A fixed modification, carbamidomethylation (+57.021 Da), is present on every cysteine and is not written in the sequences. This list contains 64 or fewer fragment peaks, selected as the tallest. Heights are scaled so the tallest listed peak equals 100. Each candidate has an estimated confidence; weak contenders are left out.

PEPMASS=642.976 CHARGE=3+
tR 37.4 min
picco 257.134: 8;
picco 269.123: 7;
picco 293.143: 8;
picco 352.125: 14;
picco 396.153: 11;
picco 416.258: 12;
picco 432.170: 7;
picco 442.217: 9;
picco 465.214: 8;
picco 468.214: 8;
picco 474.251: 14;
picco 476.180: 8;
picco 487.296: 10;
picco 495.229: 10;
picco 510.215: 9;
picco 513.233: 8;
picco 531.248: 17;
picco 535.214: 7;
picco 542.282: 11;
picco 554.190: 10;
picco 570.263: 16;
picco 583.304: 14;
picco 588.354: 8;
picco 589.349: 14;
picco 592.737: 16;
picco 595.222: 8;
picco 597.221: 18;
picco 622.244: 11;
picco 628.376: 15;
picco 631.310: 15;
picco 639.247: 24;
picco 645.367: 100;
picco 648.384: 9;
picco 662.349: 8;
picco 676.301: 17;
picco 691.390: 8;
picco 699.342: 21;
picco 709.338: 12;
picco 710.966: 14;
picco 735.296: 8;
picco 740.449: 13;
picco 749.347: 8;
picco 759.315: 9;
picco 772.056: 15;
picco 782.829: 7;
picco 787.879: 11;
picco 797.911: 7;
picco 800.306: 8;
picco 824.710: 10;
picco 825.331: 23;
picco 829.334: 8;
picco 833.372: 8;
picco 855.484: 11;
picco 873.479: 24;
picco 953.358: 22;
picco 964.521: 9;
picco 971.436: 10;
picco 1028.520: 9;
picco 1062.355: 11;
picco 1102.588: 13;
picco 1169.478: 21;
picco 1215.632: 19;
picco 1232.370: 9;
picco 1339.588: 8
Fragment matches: 645.367 is y6 | 873.479 is y8 | 825.331 is b8 | 1169.478 is b11 | 1215.632 is y11-18 | 531.248 is b6 | 676.301 is b7-18 | 740.449 is y7-18 | 1102.588 is y10 | 416.258 is y3 | 855.484 is y8-18 | 487.296 is y4 | 495.229 is internal VYMT | 465.214 is internal AVYM | 588.354 is y5 | 476.180 is internal MTQD | 1339.588 is b13 | 513.233 is b6-18 | 432.170 is b5
Proposed sequence: SDGTAVYMTQDIGTAIQR
Match confidence: almost certain, 99%
Elemental formula: C80H131N23O30S | Matched intensity: 40% | Bond coverage: 9 of 17 | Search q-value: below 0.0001 | Protein: Arginine--tRNA ligase (argS, A5FND6) | Position in protein: 323-340 | Residues the ladder does not order: S1-A5, Y7-M8, T9-Q10, I16-R18

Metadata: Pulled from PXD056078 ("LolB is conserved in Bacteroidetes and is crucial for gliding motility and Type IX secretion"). Sample: Flavobacterium johnsoniae. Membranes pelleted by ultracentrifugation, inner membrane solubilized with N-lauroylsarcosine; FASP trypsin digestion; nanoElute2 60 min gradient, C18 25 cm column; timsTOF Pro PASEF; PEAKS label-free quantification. Peptides were generated by digestion with trypsin. MS used: timsTOF Pro.